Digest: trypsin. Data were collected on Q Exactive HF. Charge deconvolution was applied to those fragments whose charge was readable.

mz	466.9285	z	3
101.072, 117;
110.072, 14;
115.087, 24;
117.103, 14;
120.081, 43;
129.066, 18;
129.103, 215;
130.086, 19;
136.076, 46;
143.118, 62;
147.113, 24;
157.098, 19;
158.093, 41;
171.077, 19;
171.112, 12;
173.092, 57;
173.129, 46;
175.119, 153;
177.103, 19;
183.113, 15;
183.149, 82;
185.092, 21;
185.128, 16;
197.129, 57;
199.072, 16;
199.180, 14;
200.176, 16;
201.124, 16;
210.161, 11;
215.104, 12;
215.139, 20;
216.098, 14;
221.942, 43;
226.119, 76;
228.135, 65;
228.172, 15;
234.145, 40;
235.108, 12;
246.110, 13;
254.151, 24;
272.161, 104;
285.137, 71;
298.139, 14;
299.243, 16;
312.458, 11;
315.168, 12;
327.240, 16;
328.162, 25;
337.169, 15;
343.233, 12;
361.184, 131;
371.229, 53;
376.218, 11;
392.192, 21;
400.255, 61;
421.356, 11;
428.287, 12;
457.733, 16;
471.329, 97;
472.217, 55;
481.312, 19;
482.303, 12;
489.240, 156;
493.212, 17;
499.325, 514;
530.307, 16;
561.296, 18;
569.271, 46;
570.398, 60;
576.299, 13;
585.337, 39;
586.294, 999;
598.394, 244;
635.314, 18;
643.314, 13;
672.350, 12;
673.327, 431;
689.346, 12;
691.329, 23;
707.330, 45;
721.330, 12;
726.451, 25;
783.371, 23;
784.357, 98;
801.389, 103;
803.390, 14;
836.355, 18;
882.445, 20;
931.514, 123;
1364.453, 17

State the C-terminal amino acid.
R, arginine.

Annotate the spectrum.
586.294 [y5], 499.325 [b5], 673.327 [y6], 598.394 [b6], 489.240 [y4], 175.119 [y1], 361.184 [y3], 101.072 [Imm-Q], 272.161 [int VTA], 801.389 [y7], 784.357 [y7-NH3], 471.329 [a5], 226.119 [int PQ], 285.137 [y5-NH3++], 228.135 [int VQ], 143.118 [int AV-CO], 400.255 [b4], 570.398 [a6], 173.092 [int TA], 472.217 [y4-NH3], 371.229 [int VTAV], 569.271 [y5-NH3], 173.129 [int VT-CO], 158.093 [y1-NH3], 726.451 [b7], 328.162 [y6-H2O++], 254.151 [int VTA-H2O], 783.371 [y7-H2O], 392.192 [y7-H2O++], 185.092 [int SP], 882.445 [y8-H2O], 157.098 [int SP-CO], 481.312 [b5-H2O], 200.176 [a2], 201.124 [int VT], 228.172 [b2], 337.169 [y6++], 183.113 [int VT-H2O], 216.098 [int QS], 171.112 [int AV], 482.303 [b5-NH3], 315.168 [int VQS], 210.161 [b2-H2O]

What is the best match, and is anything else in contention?
KVTAVVQSPQGER, 99%

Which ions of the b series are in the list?
b2, b4, b5, b6 and b7.

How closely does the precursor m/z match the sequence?
The error is +0.7 ppm, given a calculated m/z of 466.9282.

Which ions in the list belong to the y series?
y1, y3, y4, y5, y6 and y7.